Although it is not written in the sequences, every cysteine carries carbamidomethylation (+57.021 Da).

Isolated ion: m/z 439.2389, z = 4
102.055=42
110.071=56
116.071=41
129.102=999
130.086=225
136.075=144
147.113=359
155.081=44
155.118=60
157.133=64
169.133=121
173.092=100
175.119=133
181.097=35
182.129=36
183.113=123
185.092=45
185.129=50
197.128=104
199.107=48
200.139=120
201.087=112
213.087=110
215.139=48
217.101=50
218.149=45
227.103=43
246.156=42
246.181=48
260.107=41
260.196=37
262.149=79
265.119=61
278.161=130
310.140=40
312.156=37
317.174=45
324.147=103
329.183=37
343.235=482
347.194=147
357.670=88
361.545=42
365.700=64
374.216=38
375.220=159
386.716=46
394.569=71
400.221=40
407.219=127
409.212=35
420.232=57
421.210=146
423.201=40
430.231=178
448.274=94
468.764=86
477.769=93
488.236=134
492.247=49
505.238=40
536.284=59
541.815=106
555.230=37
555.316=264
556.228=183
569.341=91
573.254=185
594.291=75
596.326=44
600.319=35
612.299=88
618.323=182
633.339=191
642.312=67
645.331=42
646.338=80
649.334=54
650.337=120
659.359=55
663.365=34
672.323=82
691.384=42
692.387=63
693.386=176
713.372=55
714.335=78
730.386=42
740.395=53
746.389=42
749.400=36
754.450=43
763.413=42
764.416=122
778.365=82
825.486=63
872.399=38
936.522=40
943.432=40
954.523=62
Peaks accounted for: 147.113 y1, 246.181 y2, 343.235 y3, 555.316 y5, 278.161 y5^2, 754.450 y7, 825.486 y8, 954.523 y9, 477.769 y9^2, 541.815 y10^2, 361.545 y10^3, 394.569 y11^3, 407.219 y15^4, 200.139 b2, 329.183 b3, 573.254 b5, 672.323 b6, 600.319 b11^2, 129.102 y1-H2O, 130.086 y1-NH3, 936.522 y9-H2O, 468.764 y9-H2O^2, 182.129 b2-H2O, 183.113 b2-NH3, 312.156 b3-NH3, 556.228 b5-NH3, 310.140 internal PDP, 400.221 internal KEAA, 409.212 internal PDPV, 102.055 imm(E)
Interpretation: KAEEDVKEAAKPDPVK, 99%
Formula: C76H128N20O27 | Calculated monoisotopic mass: 1752.9258 Da | Explained intensity: 45% | Cleavages seen: 12 of 15 | Protein match: Uncharacterized protein (TGME49_248740, S8G0I2) | Location: 208-223 | Species: Toxoplasma gondii

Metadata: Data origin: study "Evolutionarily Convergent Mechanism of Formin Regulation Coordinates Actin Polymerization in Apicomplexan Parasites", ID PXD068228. The sample comes from Toxoplasma gondii ME49. The digest was prepared with trypsin. The experiment used Orbitrap Eclipse as its mass spectrometer.